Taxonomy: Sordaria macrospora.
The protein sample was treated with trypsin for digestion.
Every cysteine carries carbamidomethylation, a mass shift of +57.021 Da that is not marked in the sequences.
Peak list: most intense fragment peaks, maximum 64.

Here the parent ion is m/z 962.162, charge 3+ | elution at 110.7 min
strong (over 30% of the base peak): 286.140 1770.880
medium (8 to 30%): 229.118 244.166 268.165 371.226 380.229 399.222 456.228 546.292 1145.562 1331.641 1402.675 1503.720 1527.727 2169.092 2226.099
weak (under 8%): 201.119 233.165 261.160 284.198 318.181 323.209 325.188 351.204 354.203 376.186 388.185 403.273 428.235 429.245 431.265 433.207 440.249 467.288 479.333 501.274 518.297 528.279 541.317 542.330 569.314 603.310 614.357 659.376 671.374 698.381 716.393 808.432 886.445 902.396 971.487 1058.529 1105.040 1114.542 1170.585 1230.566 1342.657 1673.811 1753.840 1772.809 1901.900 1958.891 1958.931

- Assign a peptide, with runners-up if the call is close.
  {"DLGLFLGPLGMPGLTAWSSYHEIGQPK": "secure"}

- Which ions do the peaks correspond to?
  229.12 b2
233.17 internal LF-28
244.17 y2
261.16 internal LF
268.17 internal LGP
284.20 internal LGL
286.14 b3
318.18 internal GLF
325.19 internal GPLG
371.23 a4
399.22 b4
429.25 y4
431.27 internal LGLF
440.25 internal PGLTA
518.30 a5
528.28 b5-18
542.33 y5
546.29 b5
659.38 b6
671.37 y6
698.38 b7-18
716.39 b7
808.43 y7
971.49 y8
1058.53 y9
1105.04 y21-17^2
1145.56 y10
1331.64 y11
1402.68 y12
1503.72 y13
1753.84 y16-17
1770.88 y16
1958.93 y18
2169.09 y20
2226.10 y21

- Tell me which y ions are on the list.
  y2, y4, y5, y6, y7, y8, y9, y10, y11, y12, y13, y16, y18, y20 and y21.

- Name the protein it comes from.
  Dehydrogenase FUB6 (SMACR_05844, A0A8S8ZIN7), residues 133 to 159.